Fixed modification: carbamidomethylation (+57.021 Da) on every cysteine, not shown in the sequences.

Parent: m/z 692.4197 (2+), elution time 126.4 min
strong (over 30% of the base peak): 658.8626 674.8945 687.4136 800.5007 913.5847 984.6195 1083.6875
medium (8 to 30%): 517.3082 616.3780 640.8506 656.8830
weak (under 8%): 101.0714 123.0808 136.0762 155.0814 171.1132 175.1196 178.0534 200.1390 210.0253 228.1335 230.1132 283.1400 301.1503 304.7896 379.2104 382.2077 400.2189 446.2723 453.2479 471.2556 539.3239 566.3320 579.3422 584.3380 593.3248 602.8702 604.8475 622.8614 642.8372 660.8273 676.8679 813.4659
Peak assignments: 101.07 (Imm-Q), 155.08 (b2-H2O), 171.11 (int(VA)), 175.12 (y1), 200.14 (int(QV-CO)), 228.13 (int(QV)), 230.11 (int(TQ)), 283.14 (b3-H2O), 301.15 (b3), 382.21 (b4-H2O), 400.22 (b4), 446.27 (y4), 453.25 (b5-H2O), 471.26 (b5), 517.31 (y5), 566.33 (b6-H2O), 584.34 (b6), 616.38 (y6), 687.41 (y7), 800.50 (y8), 913.58 (y9), 984.62 (y10), 1083.69 (y11)
Proposed peptide: ATQVALLAVASLAR [very high]
Elemental formula: C61H110N18O18; Monoisotopic mass: 1382.8245 Da; Error: +0.2 ppm; Share of listed intensity explained: 66%; Protein match: Uncharacterized protein (CHLRE_15g640650v5, A0A2K3CWM5); Residues: 111-124; Taxon: Chlamydomonas reinhardtii; Precursor neutral mass: 1382.825 Da; Residues the ladder does not order: A1-Q3, S11-A13

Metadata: Sampled organism(s): Chlamydomonas reinhardtii. Sample details: material: isolated lipid droplets; treatment: nitrogen starvation; genotype: abhd1-2 knockout. The digesting enzyme was trypsin. Source instrument: Q Exactive HF.